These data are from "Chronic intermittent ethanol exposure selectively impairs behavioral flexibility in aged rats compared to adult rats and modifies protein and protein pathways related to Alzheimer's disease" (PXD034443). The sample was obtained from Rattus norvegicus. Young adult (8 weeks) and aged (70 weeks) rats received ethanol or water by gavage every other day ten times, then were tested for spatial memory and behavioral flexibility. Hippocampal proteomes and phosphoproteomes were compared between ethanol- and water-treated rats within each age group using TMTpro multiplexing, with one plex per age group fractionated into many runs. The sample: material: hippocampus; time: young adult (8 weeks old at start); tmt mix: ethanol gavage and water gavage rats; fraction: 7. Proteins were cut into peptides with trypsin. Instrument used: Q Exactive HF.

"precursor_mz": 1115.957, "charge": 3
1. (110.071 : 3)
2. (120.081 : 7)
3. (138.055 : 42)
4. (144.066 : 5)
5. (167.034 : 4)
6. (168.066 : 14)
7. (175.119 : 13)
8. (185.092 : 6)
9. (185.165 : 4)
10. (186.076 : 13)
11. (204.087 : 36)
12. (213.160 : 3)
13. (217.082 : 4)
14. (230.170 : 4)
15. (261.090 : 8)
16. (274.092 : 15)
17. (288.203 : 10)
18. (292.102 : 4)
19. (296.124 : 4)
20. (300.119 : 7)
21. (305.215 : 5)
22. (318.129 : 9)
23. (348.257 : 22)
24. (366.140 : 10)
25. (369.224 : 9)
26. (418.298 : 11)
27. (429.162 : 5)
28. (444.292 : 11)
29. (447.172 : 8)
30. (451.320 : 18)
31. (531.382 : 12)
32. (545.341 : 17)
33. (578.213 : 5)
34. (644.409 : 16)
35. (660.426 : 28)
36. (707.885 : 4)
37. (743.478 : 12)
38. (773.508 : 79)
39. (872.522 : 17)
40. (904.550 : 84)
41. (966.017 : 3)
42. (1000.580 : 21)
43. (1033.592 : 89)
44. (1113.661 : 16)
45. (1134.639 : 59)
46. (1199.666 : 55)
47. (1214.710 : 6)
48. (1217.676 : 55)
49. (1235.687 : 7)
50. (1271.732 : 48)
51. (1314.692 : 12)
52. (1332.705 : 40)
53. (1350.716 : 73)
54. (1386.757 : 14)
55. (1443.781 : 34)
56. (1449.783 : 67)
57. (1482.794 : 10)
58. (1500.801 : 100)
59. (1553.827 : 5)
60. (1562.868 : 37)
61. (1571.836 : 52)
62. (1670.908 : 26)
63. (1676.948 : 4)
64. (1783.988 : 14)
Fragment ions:
175.119,y1
288.203,y2
444.292,y4
545.341,y5
644.409,y6
743.478,y7
872.522,y8
1000.580,y9
1113.661,y10
1214.710,y11
1271.732,y12
1386.757,y13
1443.781,y14
1500.801,y15
1571.836,y16
1670.908,y17
1783.988,y18
418.298,b1
531.382,b2
660.426,b3
773.508,b4
904.550,b5
1033.592,b6
1134.639,b7
1235.687,b8
1350.716,b9
1449.783,b10
1562.868,b11
1482.794,y15-H2O
1553.827,y16-H2O
1217.676,b8-H2O
1332.705,b9-H2O
185.165,internal VI-CO
213.160,internal VI
217.082,internal TD
261.090,internal ME
300.119,internal TTD-H2O
318.129,internal TTD
447.172,internal ETTD
305.215,cleaved tag
Rank 1: (tmtpro)-LLELMETTDVIIVAGGDGTLQEVVTGVLR (0.99)
Mods: a TMTpro tag on the N-terminus; Formula: C141[13C]7H254N34[15N]2O48S; Calculated mass: 3344.8437 Da; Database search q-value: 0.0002; Observed mass: 3344.849 Da